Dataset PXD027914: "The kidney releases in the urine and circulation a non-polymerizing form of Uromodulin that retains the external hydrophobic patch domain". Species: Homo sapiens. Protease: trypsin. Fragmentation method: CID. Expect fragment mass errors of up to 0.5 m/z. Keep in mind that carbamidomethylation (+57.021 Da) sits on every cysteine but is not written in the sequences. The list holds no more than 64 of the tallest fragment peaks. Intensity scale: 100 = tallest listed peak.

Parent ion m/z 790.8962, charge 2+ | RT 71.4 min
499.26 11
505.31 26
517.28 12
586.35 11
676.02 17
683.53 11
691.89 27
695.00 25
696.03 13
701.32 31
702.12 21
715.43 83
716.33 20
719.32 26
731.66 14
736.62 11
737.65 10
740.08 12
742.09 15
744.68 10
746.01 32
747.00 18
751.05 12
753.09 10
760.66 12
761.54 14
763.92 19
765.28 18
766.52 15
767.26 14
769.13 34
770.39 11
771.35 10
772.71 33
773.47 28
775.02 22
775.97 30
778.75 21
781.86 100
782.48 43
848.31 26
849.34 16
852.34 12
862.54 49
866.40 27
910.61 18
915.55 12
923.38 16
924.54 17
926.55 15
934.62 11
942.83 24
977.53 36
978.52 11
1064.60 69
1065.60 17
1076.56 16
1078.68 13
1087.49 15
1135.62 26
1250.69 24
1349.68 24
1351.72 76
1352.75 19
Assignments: y5 (505.31) | y7 +PI (715.43) | y8 +F (862.54) | y9 +D (977.53) | y10 +S (1064.60) | y11 +A (1135.62) | y12 +N[Deamidated] (1250.69) | y13 +T (1351.72) | b5 (517.28) | b7 +SD (719.32) | b8 +F (866.40) | b10 +PI (1076.56) | b5-H2O (499.26) | b6-H2O (586.35) | b7-H2O (701.32) | b8-H2O (848.31) | p-H2O++ (781.86) | y7 isotope (716.33) | y9 isotope (978.52) | y10 isotope (1065.60) | y13 isotope (1352.75)
Interpretation: TQTN[Deamidated]ASDFPIGTSLK (98%)
Formula: C68H109N17O26; Monoisotopic mass: 1579.7730 Da; Mass error: +3.1 ppm; Share of listed intensity explained: 48%; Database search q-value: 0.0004; Measured neutral mass: 1579.778 Da